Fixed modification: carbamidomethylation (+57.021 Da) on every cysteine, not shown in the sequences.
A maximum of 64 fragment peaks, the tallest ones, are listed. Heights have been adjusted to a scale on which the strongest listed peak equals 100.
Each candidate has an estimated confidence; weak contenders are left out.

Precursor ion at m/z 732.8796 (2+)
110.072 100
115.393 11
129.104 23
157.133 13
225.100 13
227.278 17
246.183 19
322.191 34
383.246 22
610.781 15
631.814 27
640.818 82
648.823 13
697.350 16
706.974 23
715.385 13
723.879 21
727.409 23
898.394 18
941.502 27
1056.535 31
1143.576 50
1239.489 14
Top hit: AIHSDVDASSVHVK
How sure: high
Modified residues: none
Formula: C62H101N19O22
Calculated monoisotopic mass: 1463.7369 Da
Mass error: +5.3 ppm
Matched intensity: 80%
Backbone bonds with an ion: 8 of 13
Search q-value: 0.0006
Organism: Homo sapiens
Neutral mass: 1463.745 Da
Residues the ladder does not order: V6-D7, A8-V11, V13-K14
Labelled peaks: 246.183 [y2 +VK]; 383.246 [y3 +H]; 727.409 [y7]; 941.502 [y9 +VD]; 1056.535 [y10 +D]; 1143.576 [y11 +S]; 640.818 [y12++ +H]; 697.350 [y13++ +I]; 322.191 [b3 +AIH]; 129.104 [y1-H2O]; 631.814 [y12-H2O++]; 157.133 [a2]; 723.879 [precursor-H2O++]; 225.100 [internal HS]; 110.072 [H immonium]

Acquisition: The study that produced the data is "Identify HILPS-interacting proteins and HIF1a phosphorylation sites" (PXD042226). The sample originates from Homo sapiens. Sample conditions: material: RNA pull-down eluate; treatment: bait: biotinylated antisense HILPS RNA (control). The enzyme used for digestion was trypsin. The fragmentation method was HCD, and the measurements were made on Q Exactive.